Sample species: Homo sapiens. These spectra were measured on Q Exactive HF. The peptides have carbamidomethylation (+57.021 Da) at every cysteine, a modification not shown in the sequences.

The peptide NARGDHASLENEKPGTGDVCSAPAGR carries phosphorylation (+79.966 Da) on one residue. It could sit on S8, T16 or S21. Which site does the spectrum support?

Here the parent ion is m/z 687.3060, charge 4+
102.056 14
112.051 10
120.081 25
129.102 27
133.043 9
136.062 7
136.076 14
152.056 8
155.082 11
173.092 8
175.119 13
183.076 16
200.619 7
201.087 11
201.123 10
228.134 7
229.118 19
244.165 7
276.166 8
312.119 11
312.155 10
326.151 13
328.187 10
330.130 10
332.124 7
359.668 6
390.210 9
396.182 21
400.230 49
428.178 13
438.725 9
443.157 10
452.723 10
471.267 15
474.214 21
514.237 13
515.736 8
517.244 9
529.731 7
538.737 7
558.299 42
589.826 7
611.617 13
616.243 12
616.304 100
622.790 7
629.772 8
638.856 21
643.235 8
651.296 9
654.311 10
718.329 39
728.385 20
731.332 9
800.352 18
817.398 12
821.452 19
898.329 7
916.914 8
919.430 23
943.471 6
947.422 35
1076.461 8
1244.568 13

The site is S8: NARGDHAS(ph)LENEKPGTGDVCSAPAGR. Compatible with y13++ at 622.790 and y13 at 1244.568: S8. Not compatible: T16. S8, not S21, is consistent with y6 at 558.299, b14++ at 800.352 and y13 at 1244.568.

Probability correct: 99%
Fragment matches: imm. E = 102.056, imm. C(cam) = 133.043, y1 = 175.119, y4++ = 200.619, b6++ = 326.151, y7++ = 359.668, b8-H3PO4++ = 396.182, y4 = 400.230, PGTGD internal = 428.178, b9-H3PO4++ = 452.723, y5 = 471.267, b5 = 514.237, b10-H3PO4++ = 517.244, y6 = 558.299, y13++ = 622.790, b6 = 651.296, y7 = 718.329, b14++ = 800.352, y8 = 817.398, y13 = 1244.568